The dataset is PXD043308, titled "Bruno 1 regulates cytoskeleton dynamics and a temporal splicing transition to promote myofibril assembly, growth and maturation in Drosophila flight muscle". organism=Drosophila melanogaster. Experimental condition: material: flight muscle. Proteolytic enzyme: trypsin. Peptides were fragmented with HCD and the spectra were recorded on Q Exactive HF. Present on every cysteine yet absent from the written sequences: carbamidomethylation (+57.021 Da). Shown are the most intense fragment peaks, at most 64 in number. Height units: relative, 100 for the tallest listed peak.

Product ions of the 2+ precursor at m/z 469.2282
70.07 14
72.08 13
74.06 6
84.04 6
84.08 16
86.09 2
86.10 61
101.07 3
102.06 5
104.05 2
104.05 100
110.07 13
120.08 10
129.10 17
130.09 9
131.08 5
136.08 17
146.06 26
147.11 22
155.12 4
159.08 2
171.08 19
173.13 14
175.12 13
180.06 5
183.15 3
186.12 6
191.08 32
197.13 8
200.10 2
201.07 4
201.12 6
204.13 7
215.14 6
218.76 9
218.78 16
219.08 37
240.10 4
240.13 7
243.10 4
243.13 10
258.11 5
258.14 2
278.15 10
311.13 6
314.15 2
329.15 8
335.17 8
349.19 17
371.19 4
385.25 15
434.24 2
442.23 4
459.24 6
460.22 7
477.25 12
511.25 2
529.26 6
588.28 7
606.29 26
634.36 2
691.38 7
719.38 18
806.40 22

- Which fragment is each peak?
  84.04 imm(E-H2O) | 84.08 imm(K-NH3) | 86.10 imm(L/I) | 101.07 imm(Q) | 102.06 imm(E) | 104.05 imm(M) | 129.10 y1-H2O | 130.09 y1-NH3 | 147.11 y1 | 173.13 int(SI-CO) | 191.08 a2 | 200.10 int(QA) | 201.07 b2-H2O | 201.12 int(SI) | 215.14 int(IE-CO) | 219.08 b2 | 240.10 int(EQ-H2O) | 243.13 int(IE) | 258.11 int(EQ) | 278.15 y2 | 311.13 int(EQA-H2O) | 314.15 b3-H2O | 329.15 int(EQA) | 349.19 y3 | 371.19 int(IEQ) | 442.23 int(IEQA) | 459.24 y4-H2O | 460.22 parent-H2O(2+) | 477.25 y4 | 588.28 y5-H2O | 606.29 y5 | 719.38 y6 | 806.40 y7

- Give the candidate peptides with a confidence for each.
  1) MSIEQAMK 0.99

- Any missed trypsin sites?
  Missed sites: 0.